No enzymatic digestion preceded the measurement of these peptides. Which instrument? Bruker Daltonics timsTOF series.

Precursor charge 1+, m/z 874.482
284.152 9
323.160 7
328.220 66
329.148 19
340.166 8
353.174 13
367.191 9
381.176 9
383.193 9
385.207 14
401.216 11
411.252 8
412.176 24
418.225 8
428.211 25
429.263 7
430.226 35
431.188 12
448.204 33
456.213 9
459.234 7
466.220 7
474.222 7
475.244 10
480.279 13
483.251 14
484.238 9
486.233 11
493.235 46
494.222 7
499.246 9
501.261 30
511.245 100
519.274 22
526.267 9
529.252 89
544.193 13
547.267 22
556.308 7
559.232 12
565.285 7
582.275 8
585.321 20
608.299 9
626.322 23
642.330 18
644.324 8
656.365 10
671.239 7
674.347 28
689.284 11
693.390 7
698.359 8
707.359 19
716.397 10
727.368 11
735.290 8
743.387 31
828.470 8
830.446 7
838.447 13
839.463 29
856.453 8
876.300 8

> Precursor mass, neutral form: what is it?
Applying (m/z − 1.00728) × 1 yields 873.475 Da.

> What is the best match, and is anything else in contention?
VTTGSTPVL
Probability correct: 99%

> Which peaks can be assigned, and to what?
- y3, 328.22
- y4, 429.26
- y7, 674.35
- b6, 547.27
- b7, 644.32
- b8, 743.39
- y4-18, 411.25
- y7-18, 656.37
- b5-18, 428.21
- b6-18, 529.25
- b7-18, 626.32
- a6, 519.27
- precursor-18, 856.45
- internal STPV, 385.21

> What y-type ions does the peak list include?
y3, y4 and y7.

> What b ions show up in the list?
b6, b7 and b8.